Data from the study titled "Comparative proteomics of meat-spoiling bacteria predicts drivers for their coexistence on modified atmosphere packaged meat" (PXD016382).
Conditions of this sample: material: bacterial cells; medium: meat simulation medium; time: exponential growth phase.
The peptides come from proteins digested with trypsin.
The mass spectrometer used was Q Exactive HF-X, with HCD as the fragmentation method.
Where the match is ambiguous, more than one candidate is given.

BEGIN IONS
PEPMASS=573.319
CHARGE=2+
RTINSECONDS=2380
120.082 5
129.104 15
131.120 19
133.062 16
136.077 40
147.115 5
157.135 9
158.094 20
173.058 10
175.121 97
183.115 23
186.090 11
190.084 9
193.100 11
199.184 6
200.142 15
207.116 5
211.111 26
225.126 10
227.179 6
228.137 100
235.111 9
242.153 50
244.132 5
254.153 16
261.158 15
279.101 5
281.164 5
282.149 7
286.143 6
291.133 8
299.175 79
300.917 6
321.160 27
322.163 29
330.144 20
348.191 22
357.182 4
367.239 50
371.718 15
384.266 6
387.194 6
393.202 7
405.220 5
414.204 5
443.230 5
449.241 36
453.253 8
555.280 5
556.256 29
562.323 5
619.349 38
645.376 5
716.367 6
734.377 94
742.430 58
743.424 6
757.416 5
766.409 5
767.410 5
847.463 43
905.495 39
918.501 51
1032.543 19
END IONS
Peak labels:
mz,ion
129.104,y1-H2O
147.115,y1
158.094,int NA-CO
173.058,int DG
186.090,int NA
200.142,a2
211.111,b2-NH3
228.137,b2
244.132,y2-NH3
261.158,y2
281.164,b3-H2O
282.149,b3-NH3
286.143,int IDG
299.175,b3
348.191,y3
357.182,int AIDG
387.194,int DGIT
414.204,int NAID
449.241,y4
562.323,y5
619.349,y6
716.367,y7-H2O
734.377,y7
847.463,y8
918.501,y9
1032.543,y10
Call: LNAIDGITSNK - very strong, 99%
Modified residues: none; Chemical formula: C48H84N14O18; Calculated monoisotopic mass: 1144.6088 Da; Cleavages seen: 10 of 10; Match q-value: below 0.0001